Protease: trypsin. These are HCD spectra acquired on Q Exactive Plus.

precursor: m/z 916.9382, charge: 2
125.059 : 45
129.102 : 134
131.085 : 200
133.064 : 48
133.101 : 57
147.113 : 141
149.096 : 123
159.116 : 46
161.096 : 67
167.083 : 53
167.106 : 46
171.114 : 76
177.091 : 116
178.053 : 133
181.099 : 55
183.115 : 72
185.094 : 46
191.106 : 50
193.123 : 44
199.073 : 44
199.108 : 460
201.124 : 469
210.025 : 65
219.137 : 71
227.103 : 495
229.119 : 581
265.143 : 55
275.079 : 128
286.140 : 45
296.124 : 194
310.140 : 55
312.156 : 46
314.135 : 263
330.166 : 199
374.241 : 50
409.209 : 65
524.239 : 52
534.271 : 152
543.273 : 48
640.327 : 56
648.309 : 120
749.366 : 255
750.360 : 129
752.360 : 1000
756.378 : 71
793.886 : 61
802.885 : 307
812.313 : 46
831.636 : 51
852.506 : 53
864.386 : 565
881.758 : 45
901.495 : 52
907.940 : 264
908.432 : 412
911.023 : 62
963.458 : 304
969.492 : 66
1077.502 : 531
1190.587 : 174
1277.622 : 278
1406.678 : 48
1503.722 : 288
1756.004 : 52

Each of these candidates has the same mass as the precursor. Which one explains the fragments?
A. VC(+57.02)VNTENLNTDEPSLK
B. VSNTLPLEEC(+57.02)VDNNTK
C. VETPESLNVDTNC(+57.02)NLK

C = VETPESLNVDTNC(+57.02)NLK.

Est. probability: 99%
What each peak is: 752.360 y13²⁺, 229.119 b2, 864.386 y7, 1077.502 y9, 227.103 int(PE), 201.124 a2, 199.108 int(TP), 908.432 precursor-NH3²⁺, 802.885 y14²⁺, 963.458 y8, 1503.722 y13, 1277.622 y11, 907.940 precursor-H2O²⁺, 314.135 int(PES), 749.366 y6, 330.166 b3, 296.124 int(PES-H2O), 1190.587 y10, 534.271 y4, 147.113 y1, 129.102 y1-H2O, 275.079 int(NC(+57.02)), 648.309 y5, 171.114 int(TP-CO), 756.378 b7, 969.492 b9, 409.209 b4-H2O, 793.886 y14-H2O²⁺, 640.327 int(PESLNV), 181.099 int(TP-H2O), 374.241 y3, 312.156 b3-H2O